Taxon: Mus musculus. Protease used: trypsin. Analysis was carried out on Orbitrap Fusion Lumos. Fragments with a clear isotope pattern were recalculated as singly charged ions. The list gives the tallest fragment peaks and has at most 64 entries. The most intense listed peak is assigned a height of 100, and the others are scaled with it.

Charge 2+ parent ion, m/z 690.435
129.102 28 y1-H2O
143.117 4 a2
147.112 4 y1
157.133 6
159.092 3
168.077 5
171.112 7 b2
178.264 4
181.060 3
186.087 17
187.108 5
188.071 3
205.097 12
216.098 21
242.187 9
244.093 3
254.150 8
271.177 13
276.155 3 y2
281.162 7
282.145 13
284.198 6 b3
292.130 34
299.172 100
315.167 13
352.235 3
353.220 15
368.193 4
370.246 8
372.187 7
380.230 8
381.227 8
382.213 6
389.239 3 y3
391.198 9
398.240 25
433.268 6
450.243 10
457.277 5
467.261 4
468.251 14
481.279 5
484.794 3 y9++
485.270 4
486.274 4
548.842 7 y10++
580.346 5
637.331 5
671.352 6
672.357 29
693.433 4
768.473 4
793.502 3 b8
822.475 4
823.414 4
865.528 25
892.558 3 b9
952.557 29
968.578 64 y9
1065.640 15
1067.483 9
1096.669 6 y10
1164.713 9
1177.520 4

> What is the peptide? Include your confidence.
GLLKPGLNVVLEK
Posterior probability: 0.99

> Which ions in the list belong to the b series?
b2, b3, b8 and b9.

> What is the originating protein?
Probable rRNA-processing protein EBP2 (Ebna1bp2, Q9D903), residues 30 to 42.

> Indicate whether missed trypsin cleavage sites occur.
No, none.